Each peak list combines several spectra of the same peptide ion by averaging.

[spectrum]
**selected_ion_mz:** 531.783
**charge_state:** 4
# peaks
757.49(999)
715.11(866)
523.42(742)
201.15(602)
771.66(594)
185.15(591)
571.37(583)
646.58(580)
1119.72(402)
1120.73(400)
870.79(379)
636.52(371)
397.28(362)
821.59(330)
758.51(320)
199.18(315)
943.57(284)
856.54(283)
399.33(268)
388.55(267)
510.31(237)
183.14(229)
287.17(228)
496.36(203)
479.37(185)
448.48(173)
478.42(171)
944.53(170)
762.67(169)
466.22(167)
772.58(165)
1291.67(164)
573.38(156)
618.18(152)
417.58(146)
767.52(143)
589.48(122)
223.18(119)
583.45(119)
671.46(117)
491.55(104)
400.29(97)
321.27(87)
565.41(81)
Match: SPTVVVLHGGPHSVSVSSYSK
Reliability: 99%
Close rivals: none found
PTMs: none | Elemental formula: C94H150N26O30 | Explained intensity: 55% | Backbone bonds with an ion: 12 of 20
Ion assignments: y3 = 397.28, y3 2+ = 199.18, y5 = 571.37, y7 = 757.49, y8 = 856.54, y9 = 943.57, y11 2+ = 589.48, y12 2+ = 618.18, y13 = 1291.67, y13 2+ = 646.58, y14 2+ = 715.11, y15 2+ = 771.66, y17 2+ = 870.79, b2 = 185.15, b6 = 583.45, b8 2+ = 417.58, y15-H2O 2+ = 762.67, b6-H2O = 565.41, y7 M+1 = 758.51, y9 M+1 = 944.53

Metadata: Biological source: Zea mays. The technique used to fragment the peptides was HCD. Expect fragment mass errors of up to 0.5 m/z.